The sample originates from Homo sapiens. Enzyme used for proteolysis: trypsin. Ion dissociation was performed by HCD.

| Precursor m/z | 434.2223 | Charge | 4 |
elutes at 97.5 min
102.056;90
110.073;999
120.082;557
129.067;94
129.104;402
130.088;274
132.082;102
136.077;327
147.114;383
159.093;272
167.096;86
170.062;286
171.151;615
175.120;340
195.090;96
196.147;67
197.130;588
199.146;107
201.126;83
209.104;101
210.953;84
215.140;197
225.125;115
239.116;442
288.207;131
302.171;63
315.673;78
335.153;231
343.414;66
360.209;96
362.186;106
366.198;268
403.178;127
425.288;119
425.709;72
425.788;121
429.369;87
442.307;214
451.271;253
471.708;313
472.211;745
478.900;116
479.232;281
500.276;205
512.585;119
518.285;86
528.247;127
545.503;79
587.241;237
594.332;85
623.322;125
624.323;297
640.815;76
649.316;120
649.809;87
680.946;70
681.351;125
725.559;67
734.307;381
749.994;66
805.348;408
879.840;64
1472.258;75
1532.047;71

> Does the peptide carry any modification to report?
Yes, as follows: carbamidomethylation on C13.

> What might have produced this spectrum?
1. VVTHELIHAFDHC[Carbamidomethyl]R (secure)

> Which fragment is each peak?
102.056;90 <imm(E)>
110.073;999 <imm(H)>
120.082;557 <imm(F)>
129.067;94 <?>
129.104;402 <?>
130.088;274 <?>
132.082;102 <?>
136.077;327 <?>
147.114;383 <?>
159.093;272 <?>
167.096;86 <?>
170.062;286 <?>
171.151;615 <a2+>
175.120;340 <y1+>
195.090;96 <?>
196.147;67 <?>
197.130;588 <?>
199.146;107 <b2+>
201.126;83 <int. VT>
209.104;101 <int. HA>
210.953;84 <?>
215.140;197 <?>
225.125;115 <?>
239.116;442 <int. TH>
288.207;131 <?>
302.171;63 <?>
315.673;78 <?>
335.153;231 <y2+>
343.414;66 <?>
360.209;96 <?>
362.186;106 <?>
366.198;268 <?>
403.178;127 <y6++>
425.288;119 <?>
425.709;72 <?>
425.788;121 <?>
429.369;87 <?>
442.307;214 <?>
451.271;253 <?>
471.708;313 <y7++>
472.211;745 <y3+>
478.900;116 <y11+++>
479.232;281 <?>
500.276;205 <?>
512.585;119 <y12+++>
518.285;86 <?>
528.247;127 <y8++>
545.503;79 <?>
587.241;237 <y4+>
594.332;85 <?>
623.322;125 <?>
624.323;297 <?>
640.815;76 <?>
649.316;120 <y10++>
649.809;87 <?>
680.946;70 <?>
681.351;125 <?>
725.559;67 <?>
734.307;381 <y5+>
749.994;66 <?>
805.348;408 <y6+>
879.840;64 <?>
1472.258;75 <?>
1532.047;71 <?>

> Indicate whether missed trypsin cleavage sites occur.
There are none.